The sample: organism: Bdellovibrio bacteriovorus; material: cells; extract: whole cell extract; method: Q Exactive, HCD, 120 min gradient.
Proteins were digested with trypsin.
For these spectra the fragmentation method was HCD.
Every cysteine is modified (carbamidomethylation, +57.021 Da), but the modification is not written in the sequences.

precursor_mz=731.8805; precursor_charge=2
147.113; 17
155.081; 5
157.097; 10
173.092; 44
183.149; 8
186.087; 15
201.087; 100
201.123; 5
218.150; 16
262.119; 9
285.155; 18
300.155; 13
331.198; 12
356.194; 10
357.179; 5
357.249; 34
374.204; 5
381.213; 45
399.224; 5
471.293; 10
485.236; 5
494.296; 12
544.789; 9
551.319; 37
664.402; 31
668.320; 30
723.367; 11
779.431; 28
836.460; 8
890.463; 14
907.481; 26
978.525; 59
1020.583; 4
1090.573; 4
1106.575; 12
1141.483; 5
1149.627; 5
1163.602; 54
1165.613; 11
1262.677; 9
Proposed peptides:
#1 AEVGQAQDLGIYAK	0.99
Modifications: none | Chemical formula: C64H103N17O22 | Monoisotopic mass: 1461.7464 Da | Error: +0.1 ppm | Explained intensity: 80% | Bond coverage: 12 of 13 | Protein match: DUF4340 domain-containing protein (Bd1026, Q6MP40) | Protein positions: 261-274 | Species: Bdellovibrio bacteriovorus | Neutral mass: 1461.746 Da | Order not shown by the fragments: A1-E2
Fragment ions: 201.09: b2; 978.53: y9; 1163.60: y11; 381.21: y3; 173.09: a2; 551.32: y5; 664.40: y6; 779.43: y7; 907.48: y8; 285.16: VGQ internal; 147.11: y1; 218.15: y2; 186.09: GQ internal; 890.46: y8-NH3; 300.16: b3; 494.30: y4; 1106.58: y10; 723.37: precursor-NH3(2+); 356.19: VGQA internal; 157.10: VG internal; 1262.68: y12; 544.79: y10-H2O(2+); 357.18: b4; 201.12: y2-NH3; 485.24: b5; 399.22: DLGI internal